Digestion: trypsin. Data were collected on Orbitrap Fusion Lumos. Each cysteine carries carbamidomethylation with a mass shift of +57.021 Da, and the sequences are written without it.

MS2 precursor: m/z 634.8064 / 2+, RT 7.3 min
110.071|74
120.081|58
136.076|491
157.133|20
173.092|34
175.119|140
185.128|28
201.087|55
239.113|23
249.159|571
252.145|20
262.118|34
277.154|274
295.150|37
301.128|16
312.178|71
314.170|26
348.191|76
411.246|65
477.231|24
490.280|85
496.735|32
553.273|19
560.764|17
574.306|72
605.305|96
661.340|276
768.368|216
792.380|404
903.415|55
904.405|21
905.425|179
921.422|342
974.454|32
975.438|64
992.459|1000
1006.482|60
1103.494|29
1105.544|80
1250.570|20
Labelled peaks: 175.119 -> y1 +R, 312.178 -> y2 +H, 411.246 -> y3 +V, 574.306 -> y4 +Y, 661.340 -> y5 +S, 792.380 -> y6 +M, 921.422 -> y7 +E, 992.459 -> y8 +A, 496.735 -> y8++, 1105.544 -> y9 +L, 553.273 -> y9++, 277.154 -> b2 +YL, 348.191 -> b3 +A, 477.231 -> b4 +E, 295.150 -> y2-NH3, 903.415 -> y7-H2O, 974.454 -> y8-H2O, 975.438 -> y8-NH3, 249.159 -> a2, 157.133 -> internal-LA-CO, 173.092 -> internal-AE-CO, 185.128 -> internal-LA, 201.087 -> internal-AE, 314.170 -> internal-LAE, 110.071 -> imm H, 136.076 -> imm Y
Plausible peptides:
  YLAEMSYVHR | very high
Modified residues: none | Chemical formula: C57H85N15O16S | Monoisotopic mass: 1267.6019 Da | Mass error: -2.9 ppm | Intensity explained: 83%